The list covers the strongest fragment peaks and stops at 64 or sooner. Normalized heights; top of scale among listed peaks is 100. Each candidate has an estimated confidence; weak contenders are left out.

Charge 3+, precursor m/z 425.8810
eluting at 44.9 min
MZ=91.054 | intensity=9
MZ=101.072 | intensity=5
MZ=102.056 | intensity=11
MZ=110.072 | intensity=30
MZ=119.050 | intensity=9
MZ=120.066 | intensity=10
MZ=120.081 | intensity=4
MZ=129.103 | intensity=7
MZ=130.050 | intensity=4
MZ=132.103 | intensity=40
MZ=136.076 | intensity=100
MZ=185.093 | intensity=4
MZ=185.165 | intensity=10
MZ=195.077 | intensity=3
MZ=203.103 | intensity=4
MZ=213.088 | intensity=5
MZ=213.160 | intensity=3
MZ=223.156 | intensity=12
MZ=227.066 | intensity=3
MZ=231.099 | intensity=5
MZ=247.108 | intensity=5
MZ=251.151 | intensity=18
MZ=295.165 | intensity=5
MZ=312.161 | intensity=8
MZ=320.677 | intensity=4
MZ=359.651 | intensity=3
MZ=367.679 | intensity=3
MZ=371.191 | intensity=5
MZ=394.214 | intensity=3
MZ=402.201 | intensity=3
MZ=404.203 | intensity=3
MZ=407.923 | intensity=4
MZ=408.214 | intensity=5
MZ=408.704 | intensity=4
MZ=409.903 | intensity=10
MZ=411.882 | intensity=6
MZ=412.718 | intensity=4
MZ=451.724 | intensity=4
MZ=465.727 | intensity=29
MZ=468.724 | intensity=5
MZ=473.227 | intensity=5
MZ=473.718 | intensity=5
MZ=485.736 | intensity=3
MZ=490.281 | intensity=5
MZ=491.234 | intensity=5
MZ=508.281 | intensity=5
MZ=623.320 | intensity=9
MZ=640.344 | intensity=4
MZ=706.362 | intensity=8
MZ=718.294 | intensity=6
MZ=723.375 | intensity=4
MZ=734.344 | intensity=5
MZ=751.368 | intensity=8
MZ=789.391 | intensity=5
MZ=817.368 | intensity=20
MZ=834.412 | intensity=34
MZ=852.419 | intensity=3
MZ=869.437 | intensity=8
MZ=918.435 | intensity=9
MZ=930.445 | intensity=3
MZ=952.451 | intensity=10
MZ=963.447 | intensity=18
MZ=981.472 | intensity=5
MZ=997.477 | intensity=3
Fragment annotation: 132.103 (y_1 +L), 295.165 (y_2 +Y), 251.151 (b_2 +HL), 508.281 (b_4 +KE), 623.320 (b_5 +D), 312.161 (b_5^2), 751.368 (b_6 +Q), 852.419 (b_7 +T), 981.472 (b_8 +E), 491.234 (b_8^2), 490.281 (b_4-18), 734.344 (b_6-17), 367.679 (b_6-17^2), 834.412 (b_7-18), 963.447 (b_8-18), 223.156 (a_2), 723.375 (a_6), 203.103 (internal-TE-28), 213.088 (internal-TE-18), 231.099 (internal-TE), 101.072 (imm. Q), 102.056 (imm. E), 110.072 (imm. H), 136.076 (imm. Y)
ID: HLKEDQTEYL - confident, 99%
Molecular formula: C56H86N14O20
Precursor error: +5.4 ppm
Matched intensity: 58%
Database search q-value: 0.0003

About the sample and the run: Sample source (organism): Homo sapiens. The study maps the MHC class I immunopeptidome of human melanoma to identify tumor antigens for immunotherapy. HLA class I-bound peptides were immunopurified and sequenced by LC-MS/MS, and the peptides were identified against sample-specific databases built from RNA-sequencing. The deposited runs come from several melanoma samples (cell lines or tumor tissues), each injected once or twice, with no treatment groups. Sample details: extract: MHC class I immunoprecipitated peptides. The workflow contained no protease digestion step. The experiment used orbitrap as its mass spectrometer.